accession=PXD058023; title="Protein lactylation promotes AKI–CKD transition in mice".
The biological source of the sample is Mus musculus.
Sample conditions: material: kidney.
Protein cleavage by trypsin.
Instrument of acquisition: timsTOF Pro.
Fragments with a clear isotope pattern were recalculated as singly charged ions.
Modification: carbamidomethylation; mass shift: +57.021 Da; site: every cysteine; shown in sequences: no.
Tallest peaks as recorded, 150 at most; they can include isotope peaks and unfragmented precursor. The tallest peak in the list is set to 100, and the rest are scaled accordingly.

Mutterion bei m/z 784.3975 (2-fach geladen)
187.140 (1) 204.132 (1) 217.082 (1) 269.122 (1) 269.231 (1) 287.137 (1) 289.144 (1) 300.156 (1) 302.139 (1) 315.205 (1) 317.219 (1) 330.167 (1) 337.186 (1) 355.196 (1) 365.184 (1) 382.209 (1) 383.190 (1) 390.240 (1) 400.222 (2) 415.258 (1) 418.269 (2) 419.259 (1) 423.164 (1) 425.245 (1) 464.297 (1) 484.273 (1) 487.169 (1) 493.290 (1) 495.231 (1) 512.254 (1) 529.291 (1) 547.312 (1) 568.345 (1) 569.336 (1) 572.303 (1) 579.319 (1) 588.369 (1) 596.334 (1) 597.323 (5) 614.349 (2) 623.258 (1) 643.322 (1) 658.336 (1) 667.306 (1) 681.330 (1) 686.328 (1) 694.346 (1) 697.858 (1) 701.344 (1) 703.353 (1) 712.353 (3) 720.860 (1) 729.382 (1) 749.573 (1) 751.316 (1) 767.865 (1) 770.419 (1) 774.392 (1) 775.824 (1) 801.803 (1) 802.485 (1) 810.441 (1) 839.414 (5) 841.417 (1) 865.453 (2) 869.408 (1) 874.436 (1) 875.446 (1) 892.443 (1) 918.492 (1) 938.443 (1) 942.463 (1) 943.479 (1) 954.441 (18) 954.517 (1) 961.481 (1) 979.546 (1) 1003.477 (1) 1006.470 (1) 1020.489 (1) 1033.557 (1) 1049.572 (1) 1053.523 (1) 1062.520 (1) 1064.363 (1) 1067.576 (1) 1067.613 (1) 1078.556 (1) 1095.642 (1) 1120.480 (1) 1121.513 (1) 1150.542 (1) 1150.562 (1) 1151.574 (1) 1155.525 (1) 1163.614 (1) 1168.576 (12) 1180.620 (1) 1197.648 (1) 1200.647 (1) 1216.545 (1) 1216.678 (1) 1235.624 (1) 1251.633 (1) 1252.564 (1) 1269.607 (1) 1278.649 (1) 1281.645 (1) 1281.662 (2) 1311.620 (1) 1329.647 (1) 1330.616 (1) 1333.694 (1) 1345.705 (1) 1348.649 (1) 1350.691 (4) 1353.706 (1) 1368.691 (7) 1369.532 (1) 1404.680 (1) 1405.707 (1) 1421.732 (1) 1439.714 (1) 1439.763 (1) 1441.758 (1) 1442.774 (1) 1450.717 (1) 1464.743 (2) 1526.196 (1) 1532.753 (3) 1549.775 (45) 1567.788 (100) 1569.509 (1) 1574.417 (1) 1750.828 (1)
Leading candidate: QASLK(hib)DYEETIGK, probability 90%
Elemental formula: C68H110N16O26
Share of listed intensity explained: 65%
Protein: Alpha-aminoadipic semialdehyde dehydrogenase (Aldh7a1, Q9DBF1)
Residues: 82-94
Protein's organism: Mus musculus
Fragment assignments: 204.132 -> y2 | 269.122 -> b3-H2O | 287.137 -> b3 | 317.219 -> y3 | 330.167 -> y6-NH3^2+ | 382.209 -> b4-H2O | 383.190 -> b4-NH3 | 400.222 -> b4 | 415.258 -> internal SLK(hib) | 418.269 -> y4 | 529.291 -> y5-H2O | 547.312 -> y5 | 596.334 -> b5-H2O | 597.323 -> b5-NH3 | 614.349 -> b5 | 658.336 -> y6-H2O | 712.353 -> b6-NH3 | 729.382 -> b6 | 839.414 -> y7 | 874.436 -> b7-H2O | 875.446 -> b7-H2O isotope | 892.443 -> b7 | 954.441 -> y8 | 1003.477 -> b8-H2O | 1150.542 -> b9 | 1150.562 -> y9-H2O | 1151.574 -> y9-H2O isotope | 1168.576 -> y9 | 1281.662 -> y10 | 1350.691 -> y11-H2O | 1368.691 -> y11 | 1404.680 -> b12-NH3 | 1421.732 -> y12-H2O | 1439.714 -> y12 | 1567.788 -> p